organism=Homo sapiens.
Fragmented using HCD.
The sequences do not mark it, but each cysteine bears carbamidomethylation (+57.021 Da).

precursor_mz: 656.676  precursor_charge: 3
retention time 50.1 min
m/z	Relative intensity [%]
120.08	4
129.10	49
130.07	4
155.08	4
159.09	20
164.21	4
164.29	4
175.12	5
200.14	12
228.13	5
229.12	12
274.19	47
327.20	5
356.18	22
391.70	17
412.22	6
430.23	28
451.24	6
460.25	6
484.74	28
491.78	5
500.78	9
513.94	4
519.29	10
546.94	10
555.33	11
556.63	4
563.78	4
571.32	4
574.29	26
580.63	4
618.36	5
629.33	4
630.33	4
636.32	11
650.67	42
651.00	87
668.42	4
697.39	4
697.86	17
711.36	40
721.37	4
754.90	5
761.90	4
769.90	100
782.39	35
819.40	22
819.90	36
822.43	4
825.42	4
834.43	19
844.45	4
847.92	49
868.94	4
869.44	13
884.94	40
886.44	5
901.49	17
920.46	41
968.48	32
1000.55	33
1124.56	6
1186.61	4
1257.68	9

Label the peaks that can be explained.
175.12 = y1+ | 274.19 = y2+ | 460.25 = y4+ | 574.29 = y5+ | 711.36 = y6+ | 356.18 = y6++ | 782.39 = y7+ | 391.70 = y7++ | 968.48 = y8+ | 484.74 = y8++ | 1124.56 = y10+ | 636.32 = y11++ | 721.37 = y13++ | 769.90 = y14++ | 884.94 = y16++ | 920.46 = y17++ | 200.14 = b2+ | 430.23 = b4+ | 697.39 = b7+ | 844.45 = b8+ | 901.49 = b9+ | 451.24 = b9++ | 1000.55 = b10+ | 500.78 = b10++ | 629.33 = b12++ | 697.86 = b13++ | 847.92 = b16++ | 825.42 = y15-H2O++ | 412.22 = b4-H2O+ | 491.78 = b10-H2O++ | 650.67 = p-H2O+++ | 651.00 = p-NH3+++ | 155.08 = internal PG | 229.12 = internal EV | 571.32 = internal PGLFGV | 120.08 = F immonium | 159.09 = W immonium

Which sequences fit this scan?
KATEPGLFGVWAHNGEVR 0.99

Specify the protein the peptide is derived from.
Protocadherin beta-15 (PCDHB15, Q9Y5E8), residues 608 to 625 (shared; other genes: 11).

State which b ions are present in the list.
b2, b4, b7, b8, b9, b10, b12, b13 and b16.